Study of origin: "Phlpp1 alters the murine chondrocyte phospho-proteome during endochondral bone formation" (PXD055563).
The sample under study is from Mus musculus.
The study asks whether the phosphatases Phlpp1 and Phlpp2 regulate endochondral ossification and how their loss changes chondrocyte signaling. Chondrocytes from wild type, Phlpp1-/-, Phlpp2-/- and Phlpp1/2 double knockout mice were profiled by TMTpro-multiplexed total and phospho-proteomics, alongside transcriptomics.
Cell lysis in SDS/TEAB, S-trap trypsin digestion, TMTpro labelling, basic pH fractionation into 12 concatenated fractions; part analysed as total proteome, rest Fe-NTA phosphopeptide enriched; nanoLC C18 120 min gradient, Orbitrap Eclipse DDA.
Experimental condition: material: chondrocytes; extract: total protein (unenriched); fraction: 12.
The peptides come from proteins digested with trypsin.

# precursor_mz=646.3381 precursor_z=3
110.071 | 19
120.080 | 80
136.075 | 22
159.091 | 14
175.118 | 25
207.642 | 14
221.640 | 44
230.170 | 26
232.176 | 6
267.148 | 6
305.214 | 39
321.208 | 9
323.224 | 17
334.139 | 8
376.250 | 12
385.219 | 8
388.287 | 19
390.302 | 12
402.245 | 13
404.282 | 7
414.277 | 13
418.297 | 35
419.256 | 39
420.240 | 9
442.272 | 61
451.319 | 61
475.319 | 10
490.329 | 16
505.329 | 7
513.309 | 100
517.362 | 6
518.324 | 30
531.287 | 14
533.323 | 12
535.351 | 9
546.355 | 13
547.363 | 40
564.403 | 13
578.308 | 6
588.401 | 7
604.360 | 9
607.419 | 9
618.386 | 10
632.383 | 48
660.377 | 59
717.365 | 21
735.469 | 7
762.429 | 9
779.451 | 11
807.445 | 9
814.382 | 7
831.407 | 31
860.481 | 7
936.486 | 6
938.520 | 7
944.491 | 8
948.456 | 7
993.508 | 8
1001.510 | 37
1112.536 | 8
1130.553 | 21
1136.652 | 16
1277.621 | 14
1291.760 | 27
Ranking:
- [+304.2071]-HAFFEGLNWENIR (prob. 99%)
Modifications: a TMTpro tag on the N-terminus
Precursor mass error: +0.4 ppm
Share of listed intensity explained: 56%
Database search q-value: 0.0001
Species: Mus musculus
Neutral mass: 1935.992 Da
Residues the ladder does not order: N11-I12
Labelled peaks:
imm. H: 110.071
imm. F: 120.080
imm. W: 159.091
y1: 175.118
b1^2: 221.640
intact tag: 305.214
internal FEG: 334.139
y3-NH3: 385.219
y3: 402.245
a1: 414.277
b1: 442.272
b2: 513.309
y4: 531.287
a3: 632.383
b3: 660.377
y5: 717.365
a4: 779.451
b4: 807.445
y6-NH3: 814.382
y6: 831.407
b5: 936.486
y7: 944.491
b6: 993.508
y8: 1001.510
y9-H2O: 1112.536
y9: 1130.553
y10: 1277.621